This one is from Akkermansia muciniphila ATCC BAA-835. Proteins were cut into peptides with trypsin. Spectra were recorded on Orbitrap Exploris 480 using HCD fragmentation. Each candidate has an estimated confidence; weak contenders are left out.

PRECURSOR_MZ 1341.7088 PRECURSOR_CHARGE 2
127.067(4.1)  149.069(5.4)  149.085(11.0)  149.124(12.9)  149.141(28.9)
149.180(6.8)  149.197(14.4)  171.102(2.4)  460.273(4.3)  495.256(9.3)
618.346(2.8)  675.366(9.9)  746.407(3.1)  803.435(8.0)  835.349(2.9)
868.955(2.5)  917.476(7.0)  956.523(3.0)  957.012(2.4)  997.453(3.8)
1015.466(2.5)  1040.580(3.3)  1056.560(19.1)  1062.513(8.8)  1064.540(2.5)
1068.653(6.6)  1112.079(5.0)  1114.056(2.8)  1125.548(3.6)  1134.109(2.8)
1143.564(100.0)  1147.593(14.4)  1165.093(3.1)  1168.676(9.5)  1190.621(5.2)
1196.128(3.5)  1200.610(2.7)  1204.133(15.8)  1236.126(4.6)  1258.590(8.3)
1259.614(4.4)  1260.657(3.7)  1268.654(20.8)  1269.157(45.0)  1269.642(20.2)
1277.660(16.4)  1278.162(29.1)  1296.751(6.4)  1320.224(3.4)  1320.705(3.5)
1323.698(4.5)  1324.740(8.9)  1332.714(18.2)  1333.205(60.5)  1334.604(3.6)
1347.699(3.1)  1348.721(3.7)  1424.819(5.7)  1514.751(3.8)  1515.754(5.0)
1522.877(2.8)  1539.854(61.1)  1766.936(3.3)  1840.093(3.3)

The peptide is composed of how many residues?
Length: 26 residues.

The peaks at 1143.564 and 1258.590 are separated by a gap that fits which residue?
The match is aspartate (D): gap 115.026, residue mass 115.027.

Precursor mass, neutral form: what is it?
Mass (neutral) 2681.403 Da, computed as (m/z − 1.00728) × 2.

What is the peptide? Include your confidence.
LVAATDAERLKKQDPENGAGSAALEK (confident)

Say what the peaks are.
- 1143.564: y12
- 1539.854: b14
- 1333.205: p-NH3++
- 1269.157: b25++ isotope
- 1268.654: b25++
- 1056.560: y20++
- 1332.714: p-H2O++
- 1204.133: b24++
- 1147.593: b23++
- 675.366: y7
- 1168.676: b11
- 1258.590: y13
- 803.435: y9
- 917.476: y10
- 1296.751: b12
- 1424.819: b13
- 1112.079: b22++
- 1515.754: y15 isotope
- 460.273: y4
- 1514.751: y15
- 1125.548: y12-H2O
- 1040.580: b10
- 746.407: y8
- 956.523: y18++
- 1114.056: y21++
- 618.346: y6

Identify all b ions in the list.
b10, b11, b12, b13, b14, b22, b23, b24 and b25.

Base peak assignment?
The ion y12 accounts for m/z 1143.564: the last 12 residues (PENGAGSAALEK), charge 1+.